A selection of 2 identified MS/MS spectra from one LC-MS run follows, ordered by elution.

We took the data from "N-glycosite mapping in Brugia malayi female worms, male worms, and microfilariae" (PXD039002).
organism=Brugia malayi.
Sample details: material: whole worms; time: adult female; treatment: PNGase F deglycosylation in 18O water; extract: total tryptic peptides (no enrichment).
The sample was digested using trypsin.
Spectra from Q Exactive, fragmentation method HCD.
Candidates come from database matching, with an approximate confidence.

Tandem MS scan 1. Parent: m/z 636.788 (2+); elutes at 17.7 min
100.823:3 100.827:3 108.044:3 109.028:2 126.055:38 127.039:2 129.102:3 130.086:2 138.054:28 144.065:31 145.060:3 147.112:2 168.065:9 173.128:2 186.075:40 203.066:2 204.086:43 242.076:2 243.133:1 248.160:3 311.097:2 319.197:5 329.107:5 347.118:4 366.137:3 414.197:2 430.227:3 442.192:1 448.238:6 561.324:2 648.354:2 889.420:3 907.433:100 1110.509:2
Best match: GSDSIEATK and O-linked sugar of composition HexNAc1Hex1 (+365.132 Da), position not fixed by the fragments, 90%
Precursor neutral mass: 1271.561 Da
Identified fragments:
129.102,y1-H2O
130.086,y1-NH3
138.054,HexNAc fragment
144.065,HexNAc fragment
145.060,b2
147.112,y1
168.065,HexNAc-2H2O
186.075,HexNAc-H2O
203.066,internal SD
204.086,HexNAc
242.076,b3-H2O
243.133,internal IE
248.160,y2
319.197,y3
329.107,b4-H2O
347.118,b4
366.137,HexHexNAc
430.227,y4-H2O
442.192,b5-H2O
448.238,y4
561.324,y5
648.354,y6
907.433,Y0
1110.509,Y1

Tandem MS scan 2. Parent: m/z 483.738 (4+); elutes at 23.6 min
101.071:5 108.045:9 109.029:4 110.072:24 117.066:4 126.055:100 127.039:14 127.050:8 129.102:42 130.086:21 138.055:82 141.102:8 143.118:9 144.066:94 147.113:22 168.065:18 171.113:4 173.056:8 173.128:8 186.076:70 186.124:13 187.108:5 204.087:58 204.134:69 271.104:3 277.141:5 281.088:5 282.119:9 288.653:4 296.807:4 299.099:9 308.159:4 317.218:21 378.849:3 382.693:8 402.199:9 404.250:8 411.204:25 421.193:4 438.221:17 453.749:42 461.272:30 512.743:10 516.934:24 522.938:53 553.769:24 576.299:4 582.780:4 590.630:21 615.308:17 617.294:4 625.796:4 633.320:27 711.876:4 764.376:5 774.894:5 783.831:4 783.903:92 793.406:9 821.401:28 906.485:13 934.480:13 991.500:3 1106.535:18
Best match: SGHRPTQGIGDGSIGK, carrying O-linked sugar of composition HexNAc1Hex1 (+365.132 Da) at an undetermined site, 90%
Precursor neutral mass: 1930.923 Da
Identified fragments:
101.071,imm Q
110.072,imm H
117.066,a2
127.050,b2-H2O
129.102,y1-H2O
130.086,y1-NH3
138.055,HexNAc fragment
143.118,internal GI-CO
144.066,HexNAc fragment
147.113,y1
168.065,HexNAc-2H2O
171.113,internal GI
173.056,internal GD
186.076,HexNAc-H2O
186.124,y2-H2O
187.108,y2-NH3
204.087,HexNAc
204.134,y2
282.119,b3
288.653,y6^2
308.159,y7-H2O^2
317.218,y3
382.693,b7^2
402.199,b8-H2O^2
404.250,y4
411.204,b8^2
421.193,b4-NH3
438.221,b4
461.272,y5
522.938,Y0^3
553.769,b11^2
576.299,y6
590.630,Y1^3
615.308,y7-H2O
625.796,b13^2
633.320,y7
711.876,y14^2
764.376,b7
783.903,Y0^2
793.406,a8
821.401,b8
906.485,a9
934.480,b9
991.500,b10
1106.535,b11